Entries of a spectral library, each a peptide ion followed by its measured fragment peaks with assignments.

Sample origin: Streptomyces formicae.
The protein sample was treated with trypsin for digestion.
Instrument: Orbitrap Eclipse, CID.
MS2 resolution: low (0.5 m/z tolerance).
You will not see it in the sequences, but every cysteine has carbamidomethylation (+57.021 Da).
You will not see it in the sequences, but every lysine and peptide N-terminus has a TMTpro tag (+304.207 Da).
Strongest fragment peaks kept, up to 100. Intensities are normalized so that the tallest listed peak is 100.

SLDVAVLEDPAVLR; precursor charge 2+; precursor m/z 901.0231
418.3 / 4%
505.3 / 4% (b2)
555.4 / 80% (y5)
556.0 / 3%
556.4 / 45%
620.4 / 16% (b3)
621.4 / 4% (b3 M+1)
626.3 / 3%
662.2 / 3%
663.5 / 6%
670.4 / 3% (y6)
698.2 / 5%
698.8 / 10%
719.3 / 5%
720.4 / 4%
726.9 / 8%
727.3 / 11%
728.0 / 3%
739.5 / 3%
755.4 / 3%
760.4 / 4%
762.9 / 3%
768.3 / 4%
776.2 / 6%
776.5 / 9%
777.0 / 12%
777.4 / 8%
778.9 / 3%
780.4 / 7%
790.6 / 8% (b5)
791.3 / 6%
796.4 / 3%
800.5 / 3%
812.4 / 8%
813.0 / 7%
819.8 / 4%
824.3 / 4%
825.2 / 5%
839.5 / 4%
841.0 / 3%
844.1 / 5%
847.5 / 4%
847.8 / 7%
848.5 / 8%
849.3 / 5%
852.3 / 3%
866.0 / 14%
866.5 / 100%
867.2 / 4%
868.3 / 3%
868.7 / 4%
875.0 / 5%
875.4 / 11%
875.8 / 5%
876.3 / 5%
876.9 / 6%
880.4 / 5%
883.4 / 5%
889.6 / 8% (b6)
890.6 / 5% (b6 M+1)
892.5 / 3%
913.6 / 4%
914.0 / 6%
932.9 / 5%
982.4 / 4%
983.0 / 4%
1002.7 / 6% (b7)
1003.6 / 7%
1007.4 / 4%
1008.5 / 6%
1009.5 / 7%
1011.6 / 4% (y9)
1039.1 / 3%
1078.5 / 4%
1079.8 / 6%
1082.6 / 3% (y10)
1083.1 / 3%
1120.7 / 4%
1121.7 / 3%
1132.6 / 6%
1143.1 / 7%
1150.7 / 10%
1151.6 / 6%
1181.7 / 4% (y11)
1182.7 / 18%
1185.6 / 4%
1237.2 / 6%
1246.6 / 51% (b9)
1247.7 / 84%
1248.2 / 5%
1248.7 / 7%
1297.7 / 6%
1307.8 / 3%
1410.7 / 4%
1641.9 / 7%
1642.9 / 5%
1644.9 / 9%
1645.9 / 9%
1646.8 / 12%
1647.9 / 5%
ID confidence: almost certain, 99%

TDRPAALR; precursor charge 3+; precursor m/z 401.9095
156.0 / 40%
158.0 / 6%
175.2 / 13% (y1)
202.1 / 3%
227.1 / 5%
230.2 / 3%
255.0 / 4%
261.9 / 4%
264.2 / 10% (y5++)
284.1 / 3%
288.2 / 5% (y2)
305.2 / 4%
306.8 / 3%
325.2 / 12%
330.3 / 3%
333.6 / 5%
338.7 / 5%
339.2 / 88% (b3++)
339.7 / 13%
342.2 / 82% (y6++)
342.7 / 14%
352.2 / 6%
352.7 / 3%
356.1 / 3%
357.2 / 3%
359.2 / 6% (y3)
362.4 / 5%
366.1 / 4%
366.8 / 3%
370.5 / 4%
371.2 / 4%
371.8 / 3%
375.0 / 3%
377.1 / 6%
378.7 / 9%
379.2 / 8%
380.8 / 17%
381.4 / 3%
382.1 / 13%
382.5 / 4%
384.1 / 17%
385.1 / 7%
385.9 / 4%
387.2 / 18%
387.7 / 4%
388.2 / 5%
389.2 / 12%
389.8 / 3%
390.2 / 3%
390.9 / 4%
392.8 / 83%
395.9 / 36% (parent-H2O+++)
396.3 / 11%
406.2 / 6% (b1)
419.9 / 8%
422.3 / 8%
430.3 / 5% (y4)
451.3 / 8%
458.8 / 10% (b6++)
459.2 / 8%
482.8 / 3%
487.8 / 4%
491.2 / 3%
501.2 / 12%
501.8 / 6%
513.8 / 3%
514.3 / 3%
514.8 / 4%
515.3 / 43% (b7++)
515.9 / 28%
519.3 / 4%
521.2 / 43% (b2)
521.8 / 16%
522.3 / 63%
522.8 / 25%
523.3 / 33%
523.7 / 55%
524.3 / 61%
524.8 / 44%
525.3 / 41%
525.9 / 13%
527.3 / 57% (y5)
528.2 / 15% (y5 M+1)
536.8 / 8%
537.2 / 12%
537.7 / 10%
538.3 / 11%
538.8 / 4%
539.2 / 7%
576.3 / 12%
593.8 / 3%
619.3 / 8%
642.3 / 5%
645.4 / 4%
646.6 / 3%
647.4 / 100%
648.2 / 14%
648.6 / 10%
660.4 / 5%
682.3 / 4%
ID confidence: almost certain, 99%

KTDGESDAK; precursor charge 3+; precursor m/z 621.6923
303.2 / 4%
364.2 / 3%
369.2 / 2%
378.2 / 8%
419.8 / 2%
428.7 / 2%
434.2 / 1%
434.7 / 3%
451.4 / 3% (y1)
470.3 / 2%
476.8 / 3%
477.3 / 45% (b3++)
477.9 / 9%
498.8 / 2%
507.8 / 2%
522.3 / 8% (y2)
534.3 / 2%
549.4 / 2%
550.3 / 3%
561.5 / 8%
564.3 / 2%
564.8 / 3%
565.3 / 1%
567.6 / 2%
569.3 / 2%
570.4 / 4%
573.6 / 2%
576.4 / 2%
580.5 / 2%
580.9 / 3%
581.3 / 2%
586.6 / 100%
587.4 / 2%
589.3 / 2%
589.9 / 5%
590.8 / 2%
591.5 / 1%
592.0 / 1%
595.1 / 3%
595.7 / 5%
597.7 / 1%
598.8 / 2%
599.8 / 1%
600.5 / 8%
601.0 / 4%
601.3 / 5%
601.9 / 2%
603.8 / 26%
604.8 / 1%
605.3 / 2%
605.8 / 3%
606.5 / 4%
607.2 / 3%
609.8 / 6%
610.6 / 1%
612.7 / 13%
613.5 / 2%
615.6 / 4%
639.7 / 10%
640.1 / 2%
648.4 / 1%
657.6 / 2%
671.4 / 11% (b7++)
671.9 / 4%
693.8 / 5%
706.8 / 2%
724.4 / 2%
773.9 / 4%
775.3 / 2%
775.8 / 2%
776.7 / 2%
777.4 / 4%
780.9 / 8%
781.4 / 4%
796.4 / 3%
798.5 / 1%
808.9 / 1%
809.5 / 14%
816.8 / 2%
817.4 / 3%
841.8 / 2%
843.4 / 2%
843.8 / 1%
844.7 / 3%
846.0 / 2%
851.4 / 3%
852.0 / 13%
852.4 / 11%
853.0 / 15%
853.5 / 14% (y5)
854.0 / 11%
854.5 / 19%
855.0 / 13%
855.4 / 4%
859.6 / 2%
865.9 / 3%
866.4 / 2%
867.4 / 5%
910.5 / 21% (y6)
911.5 / 7% (y6 M+1)
ID confidence: almost certain, 99%

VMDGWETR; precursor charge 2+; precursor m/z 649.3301
230.2 / 3%
232.1 / 3%
244.1 / 3%
259.1 / 6%
276.1 / 64% (y2)
305.2 / 6%
327.2 / 3%
370.1 / 5%
376.3 / 13% (a1)
388.2 / 3% (y3-NH3)
404.3 / 32% (b1)
405.3 / 3% (y3)
447.2 / 3%
451.3 / 9%
474.2 / 3%
528.3 / 3%
535.3 / 13% (b2)
539.3 / 2%
548.3 / 3%
549.8 / 3%
550.4 / 3%
552.6 / 4%
553.3 / 2%
562.4 / 7%
575.8 / 3%
578.4 / 4%
586.2 / 5%
591.4 / 3%
595.3 / 4%
596.7 / 9%
597.1 / 2%
597.4 / 2%
604.3 / 4%
605.4 / 4%
606.5 / 5%
607.1 / 2%
607.5 / 2%
613.3 / 9%
614.0 / 4%
614.4 / 14%
614.8 / 6%
615.3 / 3%
618.3 / 8%
619.3 / 5%
621.4 / 16%
622.9 / 10%
623.3 / 3%
624.1 / 3%
624.5 / 3%
626.0 / 2%
627.3 / 8%
627.9 / 7%
628.4 / 7%
629.1 / 2%
630.3 / 6% (y5-H2O)
631.4 / 34%
632.1 / 4%
633.9 / 3%
634.9 / 3%
637.3 / 6%
637.6 / 5%
638.5 / 4%
640.4 / 36% (parent-H2O++)
640.9 / 5%
693.4 / 2%
707.4 / 9% (b4)
763.4 / 5% (y6)
764.8 / 3%
765.5 / 3%
770.3 / 2%
771.1 / 4%
819.6 / 3%
865.5 / 3% (a5)
868.0 / 3%
893.5 / 16% (b5)
894.4 / 35% (y7)
895.4 / 5% (y7 M+1)
993.5 / 4%
994.5 / 3%
1022.5 / 100% (b6)
1022.9 / 6%
1023.5 / 12%
1068.5 / 14%
1123.5 / 11% (b7)
1124.5 / 4% (b7 M+1)
1125.6 / 4%
1136.6 / 11%
1137.5 / 37%
1138.5 / 17%
1139.5 / 18%
1140.5 / 22%
1141.6 / 55%
1142.5 / 79%
1143.0 / 3%
1143.5 / 34%
1144.5 / 3%
1166.5 / 2%
1169.5 / 3%
1170.6 / 5%
1171.5 / 3%
ID confidence: almost certain, 99%

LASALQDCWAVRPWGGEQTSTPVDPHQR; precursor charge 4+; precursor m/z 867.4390
269.1 / 7% (y4++)
424.7 / 16% (y7++)
425.3 / 8%
451.3 / 6%
475.3 / 5% (y8++)
502.4 / 4%
537.3 / 54% (y4)
538.3 / 13% (y4 M+1)
566.4 / 7%
629.8 / 15%
630.5 / 4%
647.4 / 13% (b4)
652.4 / 13% (y5)
653.4 / 6% (y5 M+1)
655.3 / 5%
675.3 / 8%
710.9 / 17%
711.5 / 18%
729.4 / 11%
760.5 / 20% (b5)
761.5 / 9% (b5 M+1)
805.5 / 10%
811.0 / 26%
811.5 / 44%
822.3 / 5%
825.5 / 5%
832.6 / 7%
834.0 / 7%
834.5 / 6%
838.5 / 73% (b12++)
838.9 / 39%
839.4 / 24%
841.2 / 10%
843.3 / 4%
848.5 / 100% (y7)
849.6 / 51% (y7 M+1)
850.6 / 8%
854.2 / 11%
888.5 / 6% (b6)
896.4 / 5% (y16++)
902.7 / 49%
912.5 / 4%
920.3 / 10%
927.5 / 4%
943.4 / 6%
949.4 / 19% (y8)
950.5 / 7% (y8 M+1)
956.6 / 5%
965.9 / 6%
972.3 / 5%
974.5 / 6% (y17++)
975.0 / 5%
980.0 / 14%
980.5 / 15% (b14++)
981.0 / 8%
985.4 / 18%
985.9 / 9%
1000.5 / 11%
1003.6 / 11% (b7)
1004.5 / 4% (b7 M+1)
1008.5 / 5% (b15++)
1009.0 / 5%
1024.5 / 5%
1036.5 / 17% (y9)
1037.5 / 15%
1055.9 / 11%
1060.0 / 6%
1060.5 / 6%
1072.6 / 6%
1082.5 / 8%
1098.4 / 6%
1098.9 / 5%
1101.6 / 22% (b17++)
1102.1 / 29%
1102.6 / 13%
1119.6 / 5% (y10-H2O)
1127.4 / 11%
1137.6 / 10% (y10)
1138.5 / 5% (y10 M+1)
1153.0 / 4%
1163.6 / 8% (b8)
1165.5 / 19% (b18++)
1166.1 / 18%
1166.7 / 9%
1216.2 / 13% (b19++)
1216.6 / 11%
1217.1 / 9%
1250.7 / 4% (b20-H2O++)
1251.1 / 6%
1259.6 / 6% (b20++)
1260.2 / 12%
1290.6 / 5%
1301.2 / 6% (b21-H2O++)
1301.7 / 14%
1310.2 / 19% (b21++)
1310.7 / 30%
1311.2 / 21%
1465.7 / 10%
1466.2 / 22% (b24++)
1466.7 / 14%
ID confidence: almost certain, 99%